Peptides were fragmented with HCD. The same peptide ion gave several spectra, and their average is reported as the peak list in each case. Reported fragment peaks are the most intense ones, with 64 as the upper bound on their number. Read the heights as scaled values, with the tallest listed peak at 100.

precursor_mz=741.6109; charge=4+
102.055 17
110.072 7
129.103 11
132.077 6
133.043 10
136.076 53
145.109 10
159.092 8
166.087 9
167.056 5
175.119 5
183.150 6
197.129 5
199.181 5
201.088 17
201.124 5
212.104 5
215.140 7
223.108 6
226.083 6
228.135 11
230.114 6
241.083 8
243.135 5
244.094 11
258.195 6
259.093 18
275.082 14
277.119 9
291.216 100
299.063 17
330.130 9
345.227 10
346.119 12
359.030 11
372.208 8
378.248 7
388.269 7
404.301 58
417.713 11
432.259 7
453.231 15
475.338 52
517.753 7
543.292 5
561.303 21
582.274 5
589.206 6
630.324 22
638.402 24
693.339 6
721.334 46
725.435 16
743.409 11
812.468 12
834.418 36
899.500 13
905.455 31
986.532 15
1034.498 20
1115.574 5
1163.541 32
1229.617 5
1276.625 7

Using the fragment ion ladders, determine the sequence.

Precursor (4+) at m/z 741.6109: neutral mass 2962.414 Da.

From a start of water plus a proton (19.018), the y ions read from the C-terminal end:
y1 291.216: +272.198 = K(+144.10)
y2 404.301: +113.085 = L/I
y3 475.338: +71.037 = A
y4 638.402: +163.064 = Y
y5 725.435: +87.033 = S
y6 812.468: +87.033 = S
y7 899.500: +87.032 = S
y8 986.532: +87.032 = S
y9 1115.574: +129.042 = E
y10 1229.617: +114.043 = N
Step from the last y ion to MH+: 1733.80 = an unresolved gap

Reading the b ions from the N-terminus, with a proton (1.007) as the start:
b2 345.227: +344.220 = a mass that would fit L/I + S, or T + V, after taking off the terminal +144.10
b3 432.259: +87.032 = S
b4 561.303: +129.044 = E
b(n) 721.334: +160.031 = a mass that would fit C + G
b(n) 834.418: +113.084 = L/I
b(n) 905.455: +71.037 = A
b(n) 1034.498: +129.043 = E
b(n) 1163.541: +129.043 = E
b(n) 1276.625: +113.084 = L/I

The complement of y 1229.617 lies 458.19 from b 1276.625: an unresolved gap

Combined: <gap 344.220>SE<gap 160.031>LAEEL<gap 458.19>NESSSSYALK[+144.1021]. These steps give only the mass of each gap. L stands for leucine or isoleucine, which have the same mass.

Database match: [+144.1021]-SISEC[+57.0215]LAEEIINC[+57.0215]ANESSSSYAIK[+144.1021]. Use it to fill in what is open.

The gap of 344.220 is [+144.1021]-SI, calculated 344.218.
The gap of 160.031 is C[+57.0215], calculated 160.031.
The gap of 458.19 is INC[+57.0215]A, calculated 458.195.
Peptide mass: 2962.414 Da (calculated).

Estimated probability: 99%
Matched peaks: 291.216 y1+ | 404.301 y2+ | 475.338 y3+ | 638.402 y4+ | 725.435 y5+ | 812.468 y6+ | 899.500 y7+ | 986.532 y8+ | 1115.574 y9+ | 1229.617 y10+ | 345.227 b2+ | 432.259 b3+ | 561.303 b4+ | 721.334 b5+ | 834.418 b6+ | 905.455 b7+ | 1034.498 b8+ | 1163.541 b9+ | 1276.625 b10+ | 543.292 b4-H2O+ | 693.339 a5+ | 201.088 internal-AE | 201.124 internal-IS | 215.140 internal-EI-CO | 226.083 internal-NE-H2O | 228.135 internal-IN | 241.083 internal-EE-H2O | 243.135 internal-EI | 244.094 internal-NE | 259.093 internal-EE | 275.082 internal-NC[+57.0215] | 330.130 internal-AEE | 346.119 internal-NC[+57.0215]A | 102.055 imm(E) | 133.043 imm(C(cam)) | 136.076 imm(Y) | 145.109 whole tag